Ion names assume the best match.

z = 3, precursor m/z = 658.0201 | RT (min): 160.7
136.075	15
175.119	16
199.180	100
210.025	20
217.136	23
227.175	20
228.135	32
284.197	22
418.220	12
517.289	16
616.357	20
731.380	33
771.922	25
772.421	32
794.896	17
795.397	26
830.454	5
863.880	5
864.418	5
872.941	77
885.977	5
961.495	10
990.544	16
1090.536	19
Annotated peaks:
175.119,y1 +R
418.220,y3 +GW
517.289,y4 +V
616.357,y5 +V
731.380,y6 +D
830.454,y7 +V
961.495,y8 +M
1090.536,y9 +E
794.896,y14^2+
872.941,y16^2+ +GV
227.175,b2 +II
284.197,b3 +G
199.180,a2
228.135,int(GVA)
795.397,y14^2+ iso1
Candidates:
1) IIGVAQGNKEMVDVVGWR selected as M+1, 90%
PTMs: none
Molecular formula: C87H143N25O25S
Monoisotopic mass: 1970.0408 Da
Explained intensity: 74%
Cleavages seen: 11 of 17
Observed mass: 1971.038 Da (M+1 peak)
Residues the ladder does not order: A5-K9, G16-W17

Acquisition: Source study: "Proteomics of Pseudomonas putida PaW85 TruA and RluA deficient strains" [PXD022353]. Derived from Pseudomonas putida KT2440. Experimental condition: strain: PaW85 (KT2440 isogenic); material: whole cells; genotype: rluA deletion; medium: M9 glucose + casamino acids; time: mid-log phase. The peptides result from digestion with trypsin. The peptides were measured on LTQ Orbitrap XL.